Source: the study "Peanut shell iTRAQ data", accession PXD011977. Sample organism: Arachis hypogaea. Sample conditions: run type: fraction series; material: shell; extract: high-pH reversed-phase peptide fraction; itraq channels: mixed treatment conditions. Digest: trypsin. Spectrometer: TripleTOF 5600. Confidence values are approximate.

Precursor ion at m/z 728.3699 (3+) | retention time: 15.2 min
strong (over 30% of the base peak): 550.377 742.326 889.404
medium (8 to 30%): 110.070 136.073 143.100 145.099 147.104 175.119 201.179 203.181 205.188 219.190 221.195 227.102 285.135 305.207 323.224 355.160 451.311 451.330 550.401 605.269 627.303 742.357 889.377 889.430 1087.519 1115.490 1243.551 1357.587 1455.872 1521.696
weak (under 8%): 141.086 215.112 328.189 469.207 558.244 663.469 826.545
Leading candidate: HFRGEDFPEQNYIVK(itraq8)
ID confidence: very strong
Elemental formula: C93[13C]7H147N26[15N]O28; Share of listed intensity explained: 54%; Backbone bonds with an ion: 10 of 14; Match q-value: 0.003; From protein: Formate dehydrogenase, mitochondrial (Ahy_A05g022553, A0A444Z225); Organism: Arachis hypogaea; Observed mass: 2182.088 Da; Residues whose order the peaks leave open: H1-F2, R3-E5, P8-E9
Peaks accounted for:
ion	m/z
imm(H)	110.070
imm(Y)	136.073
int PE	227.102
b2	285.135
int PEQ	355.160
y1	451.311
int PEQN	469.207
y2	550.377
b9++	558.244
b5	627.303
y3	663.469
b6	742.326
y4	826.545
b7	889.404
b9	1115.490
b10	1243.551
b11	1357.587